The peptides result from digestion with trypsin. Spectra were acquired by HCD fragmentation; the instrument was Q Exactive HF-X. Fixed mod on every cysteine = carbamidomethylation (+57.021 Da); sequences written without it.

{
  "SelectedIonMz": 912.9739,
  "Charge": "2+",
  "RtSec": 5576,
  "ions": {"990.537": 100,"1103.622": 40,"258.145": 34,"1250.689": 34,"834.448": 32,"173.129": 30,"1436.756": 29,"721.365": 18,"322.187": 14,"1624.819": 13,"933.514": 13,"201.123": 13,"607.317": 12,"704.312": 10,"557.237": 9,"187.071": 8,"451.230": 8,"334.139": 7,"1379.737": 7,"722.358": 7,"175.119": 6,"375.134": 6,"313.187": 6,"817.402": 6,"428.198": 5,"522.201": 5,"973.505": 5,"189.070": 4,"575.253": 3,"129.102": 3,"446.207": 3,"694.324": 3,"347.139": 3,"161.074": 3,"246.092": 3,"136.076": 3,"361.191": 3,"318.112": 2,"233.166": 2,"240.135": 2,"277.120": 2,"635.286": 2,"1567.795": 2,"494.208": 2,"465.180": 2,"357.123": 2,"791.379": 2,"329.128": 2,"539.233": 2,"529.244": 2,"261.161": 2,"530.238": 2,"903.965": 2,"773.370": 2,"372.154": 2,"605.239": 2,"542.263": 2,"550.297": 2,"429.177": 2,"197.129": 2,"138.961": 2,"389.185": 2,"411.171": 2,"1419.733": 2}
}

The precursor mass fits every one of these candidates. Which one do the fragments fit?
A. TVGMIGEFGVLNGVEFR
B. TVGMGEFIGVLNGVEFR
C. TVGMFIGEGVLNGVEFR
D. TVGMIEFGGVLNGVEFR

B fits best. Matched b and y fragment ions: 15 for A, 20 for B, 15 for C and 15 for D.

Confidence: 99%
Explained peaks: 161.074 (GM-CO internal); 173.129 (a2); 175.119 (y1); 187.071 (GE internal); 189.070 (GM internal); 201.123 (b2); 233.166 (FI-CO internal); 240.135 (b3-H2O); 246.092 (GMG internal); 258.145 (b3); 261.161 (FI internal); 277.120 (EF internal); 318.112 (MGE internal); 322.187 (y2); 334.139 (GEF internal); 361.191 (a4); 375.134 (GMGE internal); 389.185 (b4); 428.198 (b5-H2O); 446.207 (b5); 451.230 (y3); 465.180 (MGEF internal); 550.297 (y4); 557.237 (b6-H2O); 575.253 (b6); 607.317 (y5); 704.312 (b7-H2O); 721.365 (y6); 834.448 (y7); 903.965 (precursor-H2O(2+)); 933.514 (y8); 973.505 (y9-NH3); 990.537 (y9); 1103.622 (y10); 1250.689 (y11); 1379.737 (y12); 1419.733 (y13-NH3); 1436.756 (y13); 1567.795 (y14); 1624.819 (y15)